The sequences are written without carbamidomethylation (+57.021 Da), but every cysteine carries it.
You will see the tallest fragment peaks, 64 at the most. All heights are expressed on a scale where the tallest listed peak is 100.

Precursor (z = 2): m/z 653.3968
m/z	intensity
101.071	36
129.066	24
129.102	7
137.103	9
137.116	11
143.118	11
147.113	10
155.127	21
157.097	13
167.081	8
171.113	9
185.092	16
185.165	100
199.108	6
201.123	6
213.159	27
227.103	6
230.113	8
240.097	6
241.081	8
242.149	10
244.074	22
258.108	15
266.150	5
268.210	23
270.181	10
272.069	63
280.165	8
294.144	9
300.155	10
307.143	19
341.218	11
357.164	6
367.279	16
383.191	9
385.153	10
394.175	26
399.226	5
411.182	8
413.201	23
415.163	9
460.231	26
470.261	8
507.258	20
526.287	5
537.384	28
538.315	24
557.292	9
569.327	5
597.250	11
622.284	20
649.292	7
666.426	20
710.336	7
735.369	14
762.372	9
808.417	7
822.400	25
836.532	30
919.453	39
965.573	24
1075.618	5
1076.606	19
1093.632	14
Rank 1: VIQEGLEGLVLK[Label:13C(6)15N(2)]
Probability: 99%
Modified residues: a heavy SILAC label on K12
Molecular formula: C53[13C]6H104N12[15N]2O18
Error: -0.3 ppm
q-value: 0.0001
Protein match: DNA ligase 3 (LIG3, P49916)
Position in protein: 649-660
Protein's organism: Homo sapiens
Neutral mass: 1304.779 Da
Order taken from the database: V1-I2, G5-L6, G8-L9
Fragment ions:
- y(1) +K[Label:13C(6)15N(2)], 155.127
- y(2) +L, 268.210
- y(3) +V, 367.279
- y(5) +GL, 537.384
- y(6) +E, 666.426
- y(8) +GL, 836.532
- y(9) +E, 965.573
- y(10) +Q, 1093.632
- b(2) +VI, 213.159
- b(3) +Q, 341.218
- b(4) +E, 470.261
- y(1)-H2O, 137.116
- y(10)-H2O, 1075.618
- y(10)-NH3, 1076.606
- y(10)-H2O++, 538.315
- b(8)-H2O, 808.417
- a(2), 185.165
- GLV internal, 270.181
- EGL internal, 300.155
- EGLV internal, 399.226
- imm. Q, 101.071

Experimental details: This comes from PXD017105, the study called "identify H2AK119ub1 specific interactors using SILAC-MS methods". Biological source: Homo sapiens. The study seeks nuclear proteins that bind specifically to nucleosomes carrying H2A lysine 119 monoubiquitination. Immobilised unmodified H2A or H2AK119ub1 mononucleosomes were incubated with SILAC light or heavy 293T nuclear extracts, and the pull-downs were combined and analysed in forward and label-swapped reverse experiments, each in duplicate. The digesting enzyme was trypsin. Which instrument and fragmentation? Q Exactive and HCD.